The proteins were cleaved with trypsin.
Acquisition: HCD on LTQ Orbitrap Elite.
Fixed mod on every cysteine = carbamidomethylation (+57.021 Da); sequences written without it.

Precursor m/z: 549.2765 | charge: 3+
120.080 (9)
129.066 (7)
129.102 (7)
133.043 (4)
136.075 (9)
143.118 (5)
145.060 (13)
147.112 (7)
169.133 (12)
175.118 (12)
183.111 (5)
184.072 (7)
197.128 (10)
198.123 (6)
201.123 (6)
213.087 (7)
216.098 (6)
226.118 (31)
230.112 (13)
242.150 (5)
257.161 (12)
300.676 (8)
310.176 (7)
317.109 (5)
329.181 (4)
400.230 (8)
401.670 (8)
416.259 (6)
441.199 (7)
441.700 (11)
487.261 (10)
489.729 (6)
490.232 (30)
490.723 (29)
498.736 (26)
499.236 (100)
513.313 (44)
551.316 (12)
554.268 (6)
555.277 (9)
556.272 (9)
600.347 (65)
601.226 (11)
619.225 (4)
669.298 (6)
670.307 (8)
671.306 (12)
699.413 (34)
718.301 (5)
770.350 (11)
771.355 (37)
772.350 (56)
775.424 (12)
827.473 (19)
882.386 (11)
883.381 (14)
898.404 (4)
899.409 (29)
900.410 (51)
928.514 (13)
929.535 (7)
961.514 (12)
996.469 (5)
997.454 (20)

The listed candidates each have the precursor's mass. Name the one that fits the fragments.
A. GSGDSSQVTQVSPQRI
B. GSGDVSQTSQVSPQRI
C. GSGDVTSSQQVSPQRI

Best fit: A

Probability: 0.99
Matched peaks:
| m/z | ion |
|---|---|
| 145.060 | b2 |
| 184.072 | b3-H2O |
| 257.161 | y4++ |
| 300.676 | y5++ |
| 317.109 | b4 |
| 329.181 | internal-QVT |
| 416.259 | y3 |
| 513.313 | y4 |
| 600.347 | y5 |
| 601.226 | b7-H2O |
| 619.225 | b7 |
| 699.413 | y6 |
| 718.301 | b8 |
| 827.473 | y7 |
| 928.514 | y8 |